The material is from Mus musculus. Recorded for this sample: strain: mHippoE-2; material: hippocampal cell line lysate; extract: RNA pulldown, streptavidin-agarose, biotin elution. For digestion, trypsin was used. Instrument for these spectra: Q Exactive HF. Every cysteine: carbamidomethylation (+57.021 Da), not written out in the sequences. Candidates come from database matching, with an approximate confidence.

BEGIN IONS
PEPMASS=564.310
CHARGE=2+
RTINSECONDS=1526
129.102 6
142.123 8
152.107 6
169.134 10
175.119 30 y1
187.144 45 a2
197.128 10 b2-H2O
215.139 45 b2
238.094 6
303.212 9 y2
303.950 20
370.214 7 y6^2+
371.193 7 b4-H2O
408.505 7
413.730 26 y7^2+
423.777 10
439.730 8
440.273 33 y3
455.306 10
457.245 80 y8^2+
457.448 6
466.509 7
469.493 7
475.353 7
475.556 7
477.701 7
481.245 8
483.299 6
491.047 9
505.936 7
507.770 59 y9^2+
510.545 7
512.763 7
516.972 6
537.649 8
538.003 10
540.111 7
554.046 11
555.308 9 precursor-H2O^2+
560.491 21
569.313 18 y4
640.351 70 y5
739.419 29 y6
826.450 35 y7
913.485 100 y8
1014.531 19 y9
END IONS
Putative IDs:
1. LTSSVAEHKR [high]
Modifications: none; Monoisotopic mass: 1126.6095 Da; Matched intensity: 72%; Bond coverage: 9 of 9; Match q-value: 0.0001; Protein: Supervillin (Svil, Q8K4L3); Position in protein: 1297-1306; Protein's organism: Mus musculus